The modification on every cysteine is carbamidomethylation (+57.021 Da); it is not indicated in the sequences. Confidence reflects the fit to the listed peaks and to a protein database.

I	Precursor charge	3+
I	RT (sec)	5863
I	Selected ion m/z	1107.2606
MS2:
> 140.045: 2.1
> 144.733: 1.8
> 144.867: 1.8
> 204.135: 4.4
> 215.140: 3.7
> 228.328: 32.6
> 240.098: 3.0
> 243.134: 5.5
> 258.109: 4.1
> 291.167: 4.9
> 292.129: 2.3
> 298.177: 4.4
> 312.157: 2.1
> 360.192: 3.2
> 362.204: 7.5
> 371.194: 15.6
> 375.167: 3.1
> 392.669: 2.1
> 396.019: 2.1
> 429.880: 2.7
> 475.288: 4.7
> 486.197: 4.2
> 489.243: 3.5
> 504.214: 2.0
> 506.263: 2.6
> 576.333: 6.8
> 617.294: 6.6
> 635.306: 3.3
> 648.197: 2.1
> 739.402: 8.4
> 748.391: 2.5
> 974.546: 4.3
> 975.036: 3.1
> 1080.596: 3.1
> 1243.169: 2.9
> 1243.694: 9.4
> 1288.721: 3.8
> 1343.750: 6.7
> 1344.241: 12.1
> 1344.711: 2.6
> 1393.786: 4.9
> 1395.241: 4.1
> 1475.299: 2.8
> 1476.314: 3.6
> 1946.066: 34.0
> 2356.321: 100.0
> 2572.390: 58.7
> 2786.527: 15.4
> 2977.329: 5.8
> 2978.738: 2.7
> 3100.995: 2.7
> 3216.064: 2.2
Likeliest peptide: IEQYTISEPSIIPGVLRVEDELVYTLASGK, near certain, 99%
Theoretical neutral mass: 3318.7599 Da | Intensity explained: 69% | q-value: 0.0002 | Protein: Hemoglobin-haptoglobin-utilization protein (NCTC10529_01094, A0AAX2J343) | Protein positions: 68-97 | Taxon: Kingella kingae | Precursor neutral mass: 3318.760 Da | Order not fixed by the main ion series: I1-E2, S7-E8, P9-I12, P13-D20, E21-V23, G29-K30
Identified fragments:
204.135: y2
215.140: a2
240.098: int. EQ-H2O
243.134: b2
258.109: int. EQ
291.167: y3
292.129: int. QY
298.177: int. PSI
362.204: y4
371.194: b3
475.288: y5
506.263: int. QYTI
576.333: y6
617.294: b5-H2O
635.306: b5
739.402: y7
748.391: b6
1080.596: y10
1475.299: y27(2+)
1946.066: y18
2356.321: y22
2572.390: y24
2786.527: y26

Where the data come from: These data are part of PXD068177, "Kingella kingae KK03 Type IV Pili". The sample is from Kingella kingae PYKK081. Recorded for this sample: strain: KK03; genotype: wild type; material: purified type IV pili; medium: chocolate agar. Cleaved with trypsin. The instrument was Orbitrap Exploris 480.